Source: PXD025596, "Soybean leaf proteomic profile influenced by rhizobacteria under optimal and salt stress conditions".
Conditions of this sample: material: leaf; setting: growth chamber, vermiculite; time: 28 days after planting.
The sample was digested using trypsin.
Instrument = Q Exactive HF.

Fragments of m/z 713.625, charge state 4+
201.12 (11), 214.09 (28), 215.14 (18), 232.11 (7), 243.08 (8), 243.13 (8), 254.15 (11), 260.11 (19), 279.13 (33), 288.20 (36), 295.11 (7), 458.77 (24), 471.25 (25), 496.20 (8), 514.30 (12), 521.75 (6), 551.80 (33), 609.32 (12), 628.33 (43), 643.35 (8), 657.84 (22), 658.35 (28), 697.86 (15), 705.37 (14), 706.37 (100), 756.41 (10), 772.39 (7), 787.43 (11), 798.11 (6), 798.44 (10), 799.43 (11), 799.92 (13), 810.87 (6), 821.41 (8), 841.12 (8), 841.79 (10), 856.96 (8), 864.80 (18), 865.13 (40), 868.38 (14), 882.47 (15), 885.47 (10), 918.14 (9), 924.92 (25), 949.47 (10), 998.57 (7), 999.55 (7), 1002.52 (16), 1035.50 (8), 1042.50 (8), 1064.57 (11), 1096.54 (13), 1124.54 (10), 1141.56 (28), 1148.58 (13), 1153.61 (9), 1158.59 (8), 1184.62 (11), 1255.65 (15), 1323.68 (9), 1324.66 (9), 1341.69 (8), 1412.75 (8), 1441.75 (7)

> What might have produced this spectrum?
VC(+57.02)AELRPTVDISVPPDADFVRPELR [fairly confident]

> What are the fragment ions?
y2 = 288.20, y4 = 514.30, y7 2+ = 458.77, y9 2+ = 551.80, y10 2+ = 609.32, y11 2+ = 657.84, y12 2+ = 706.37, y12 3+ = 471.25, y14 2+ = 799.43, y21 3+ = 798.11, y22 3+ = 841.12, y23 3+ = 864.80, y24 3+ = 918.14, b2 = 260.11, b10 = 1141.56, b12 = 1341.69, y12-NH3 2+ = 697.86, b10-NH3 = 1124.54, b12-H2O = 1323.68, b12-NH3 = 1324.66, a2 = 232.11, int(TV) = 201.12, int(EL-CO) = 215.14, int(EL) = 243.13, int(PPDAD) = 496.20, y11 2+ iso1 = 658.35, y14 2+ iso1 = 799.92, y23 3+ iso1 = 865.13

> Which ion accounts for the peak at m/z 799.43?
m/z 799.43 corresponds to y14 2+, i.e. the last 14 residues (SVPPDADFVRPELR), charge 2+.

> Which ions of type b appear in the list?
b2, b10 and b12.

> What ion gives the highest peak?
m/z 706.37: y12 2+, the last 12 residues (PPDADFVRPELR), charge 2+.